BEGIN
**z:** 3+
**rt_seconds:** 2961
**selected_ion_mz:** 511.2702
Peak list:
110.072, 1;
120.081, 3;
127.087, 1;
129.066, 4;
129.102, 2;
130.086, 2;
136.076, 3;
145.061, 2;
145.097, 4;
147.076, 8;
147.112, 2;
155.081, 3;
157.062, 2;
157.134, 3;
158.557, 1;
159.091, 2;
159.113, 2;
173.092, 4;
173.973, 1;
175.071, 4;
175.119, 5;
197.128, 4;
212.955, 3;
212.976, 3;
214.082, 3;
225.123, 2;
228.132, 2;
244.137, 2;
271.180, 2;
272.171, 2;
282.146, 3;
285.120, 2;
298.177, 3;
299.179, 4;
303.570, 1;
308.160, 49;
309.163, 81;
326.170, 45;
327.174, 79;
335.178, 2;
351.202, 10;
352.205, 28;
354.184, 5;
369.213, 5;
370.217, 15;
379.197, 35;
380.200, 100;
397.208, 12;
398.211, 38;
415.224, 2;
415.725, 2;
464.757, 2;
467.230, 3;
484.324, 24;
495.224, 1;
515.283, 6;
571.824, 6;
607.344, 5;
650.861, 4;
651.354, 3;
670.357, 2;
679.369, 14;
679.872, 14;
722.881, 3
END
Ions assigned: y1 +R at 175.12, y2 +P at 272.17, y7²⁺ at 415.22, y8²⁺ +V at 464.76, y9²⁺ +T at 515.28, y10²⁺ +L at 571.82, y11²⁺ +A at 607.34, y12²⁺ +S at 650.86, y13²⁺ +G at 679.37, y14²⁺ +S at 722.88, b2 +SS at 175.07, b2-H2O at 157.06, b3-H2O at 214.08, a2 at 147.08, imm. W at 159.09, y13²⁺ isotope at 679.87
Best hit: SSGSALTVWGTGRPR - probable
Mods: none | Chemical formula: C65H106N22O21 | Calculated monoisotopic mass: 1530.7903 Da | Precursor mass error: -1.0 ppm | Backbone bonds with an ion: 10 of 14 | Protein match: GDP-L-fucose synthase (GFUS, A0A3Q1M2A1) | Location: 296-310 | Protein's organism: Bos taurus | Neutral mass: 1530.789 Da

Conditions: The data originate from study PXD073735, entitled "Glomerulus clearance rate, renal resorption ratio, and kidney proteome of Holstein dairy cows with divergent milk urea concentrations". organism=Bos taurus. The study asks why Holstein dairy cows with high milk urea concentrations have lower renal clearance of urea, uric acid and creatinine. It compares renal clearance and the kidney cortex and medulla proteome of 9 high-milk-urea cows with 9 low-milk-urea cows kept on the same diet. The sample: strain: German Holstein; material: kidney cortex and medulla; medium: total mixed ration, 15% crude protein. Protease used: trypsin. Analysis was carried out on Q Exactive HF.